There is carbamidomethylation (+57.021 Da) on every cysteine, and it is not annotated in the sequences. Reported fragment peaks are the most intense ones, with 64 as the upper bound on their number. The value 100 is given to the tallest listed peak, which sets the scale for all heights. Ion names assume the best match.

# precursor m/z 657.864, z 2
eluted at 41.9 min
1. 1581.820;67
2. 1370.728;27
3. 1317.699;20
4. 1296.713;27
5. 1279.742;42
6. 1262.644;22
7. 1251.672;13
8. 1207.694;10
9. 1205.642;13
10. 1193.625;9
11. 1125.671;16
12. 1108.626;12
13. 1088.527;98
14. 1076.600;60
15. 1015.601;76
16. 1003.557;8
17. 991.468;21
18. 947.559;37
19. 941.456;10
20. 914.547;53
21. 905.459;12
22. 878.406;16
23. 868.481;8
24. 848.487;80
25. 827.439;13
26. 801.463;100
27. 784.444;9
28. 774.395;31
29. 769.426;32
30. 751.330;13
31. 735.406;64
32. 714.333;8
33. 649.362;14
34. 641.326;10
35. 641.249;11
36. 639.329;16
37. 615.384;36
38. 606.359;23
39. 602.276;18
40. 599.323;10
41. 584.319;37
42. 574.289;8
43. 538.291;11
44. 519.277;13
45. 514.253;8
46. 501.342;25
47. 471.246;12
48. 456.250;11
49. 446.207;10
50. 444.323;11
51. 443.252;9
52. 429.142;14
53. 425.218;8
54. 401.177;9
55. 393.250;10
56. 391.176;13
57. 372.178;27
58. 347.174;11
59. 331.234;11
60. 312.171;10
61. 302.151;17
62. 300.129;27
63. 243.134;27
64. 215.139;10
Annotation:
300.129  b3
331.234  y3
401.177  b4
444.323  y4
501.342  y5
514.253  b5
615.384  y6
784.444  y7-NH3
801.463  y7
914.547  y8
1015.601  y9
Interpretation: NGQTLWNGLALK
Est. probability: 0.99
Could also be: none found
Calculated monoisotopic mass: 1313.7092 Da | Backbone bonds with an ion: 7 of 11 | Taxon: Flavobacterium johnsoniae | Measured neutral mass: 1313.713 Da | Residues the ladder does not order: N1-Q3, A10-K12

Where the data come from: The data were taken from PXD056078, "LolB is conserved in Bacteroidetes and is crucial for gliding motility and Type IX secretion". The sample was obtained from Flavobacterium johnsoniae. Protease used: trypsin. Run on timsTOF Pro.